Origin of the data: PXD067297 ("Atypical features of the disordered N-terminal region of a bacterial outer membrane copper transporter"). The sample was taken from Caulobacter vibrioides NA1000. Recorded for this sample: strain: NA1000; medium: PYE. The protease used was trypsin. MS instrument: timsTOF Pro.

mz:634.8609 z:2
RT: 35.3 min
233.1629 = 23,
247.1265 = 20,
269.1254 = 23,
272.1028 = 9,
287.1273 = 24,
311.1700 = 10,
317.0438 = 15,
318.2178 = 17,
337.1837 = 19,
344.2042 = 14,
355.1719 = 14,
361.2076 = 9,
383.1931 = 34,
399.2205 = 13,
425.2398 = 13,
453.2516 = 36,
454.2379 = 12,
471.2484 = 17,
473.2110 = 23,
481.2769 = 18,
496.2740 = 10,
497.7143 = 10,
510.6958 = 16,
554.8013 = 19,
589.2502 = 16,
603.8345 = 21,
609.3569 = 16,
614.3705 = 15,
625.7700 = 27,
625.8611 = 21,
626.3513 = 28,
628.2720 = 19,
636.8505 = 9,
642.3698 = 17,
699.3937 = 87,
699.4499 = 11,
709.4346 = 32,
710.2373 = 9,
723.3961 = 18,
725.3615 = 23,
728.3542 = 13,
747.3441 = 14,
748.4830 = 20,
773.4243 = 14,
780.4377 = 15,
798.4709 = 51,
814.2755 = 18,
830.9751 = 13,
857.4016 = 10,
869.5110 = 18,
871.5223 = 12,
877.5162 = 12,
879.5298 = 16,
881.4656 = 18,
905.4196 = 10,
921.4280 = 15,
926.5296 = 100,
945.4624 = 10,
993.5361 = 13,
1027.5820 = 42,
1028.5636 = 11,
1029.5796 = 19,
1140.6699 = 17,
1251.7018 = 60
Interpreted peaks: y6 (642.3698); y7 (699.3937); y8 (798.4709); y9 (869.5110); y10 (926.5296); y11 (1027.5820); y12 (1140.6699); b6 (471.2484); b6-H2O (453.2516); precursor-H2O++ (625.8611); precursor-NH3++ (626.3513); int. GDPI (383.1931)
Candidate: GALTGAVGDPILGK, near certain, 99%
Mods: none | Theoretical neutral mass: 1267.7136 Da | Error: -5.0 ppm | Explained intensity: 35% | Cleavages seen: 7 of 13 | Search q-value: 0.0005 | Protein: Phosphoserine phosphatase (CCNA_02182, A0A0H3C974) | Protein positions: 201-214 | Species: Caulobacter vibrioides